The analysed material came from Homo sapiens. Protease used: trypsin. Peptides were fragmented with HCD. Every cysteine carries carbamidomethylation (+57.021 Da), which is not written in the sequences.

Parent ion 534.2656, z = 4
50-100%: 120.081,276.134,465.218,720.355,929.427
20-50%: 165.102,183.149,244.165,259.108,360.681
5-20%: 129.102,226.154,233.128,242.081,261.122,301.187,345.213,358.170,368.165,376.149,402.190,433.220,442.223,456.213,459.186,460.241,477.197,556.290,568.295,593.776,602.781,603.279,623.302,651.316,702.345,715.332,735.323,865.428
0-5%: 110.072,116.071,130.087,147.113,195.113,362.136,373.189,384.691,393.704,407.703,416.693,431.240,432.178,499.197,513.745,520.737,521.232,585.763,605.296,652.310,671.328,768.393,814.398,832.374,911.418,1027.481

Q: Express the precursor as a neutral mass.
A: 2133.033 Da = 4 × (m/z − 1.00728).

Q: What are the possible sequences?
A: FQPPHVHM[+15.9949]VDPIPYDTPK - firm, 99%

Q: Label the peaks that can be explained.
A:
  110.072 immonium H
  120.081 immonium F
  129.102 y1-H2O
  130.087 y1-NH3
  147.113 y1
  195.113 int. PP
  226.154 y2-H2O
  233.128 int. PY-CO
  244.165 y2
  259.108 b2-NH3
  261.122 int. PY
  276.134 b2
  345.213 y3
  360.681 y6++
  362.136 int. M[+15.9949]VD
  373.189 b3
  376.149 int. PYD
  402.190 b10+++
  431.240 int. PPHV
  460.241 y4
  477.197 int. PYDT
  499.197 int. HM[+15.9949]VD
  521.232 int. HVHM[+15.9949]
  568.295 int. PPHVH
  593.776 b10-H2O++
  602.781 b10++
  603.279 b10++ isotope
  605.296 y5-H2O
  623.302 y5
  702.345 y6-H2O
  715.332 int. PPHVHM[+15.9949]
  720.355 y6

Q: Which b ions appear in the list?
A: b2, b3 and b10.

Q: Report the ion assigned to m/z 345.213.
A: The peak at m/z 345.213 is assigned to y3, which represents the last 3 residues (TPK), charge 1+.

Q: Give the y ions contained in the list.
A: y1, y2, y3, y4, y5 and y6.

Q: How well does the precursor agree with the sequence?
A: With a calculated m/z of 534.2661, the error comes to -1.0 ppm.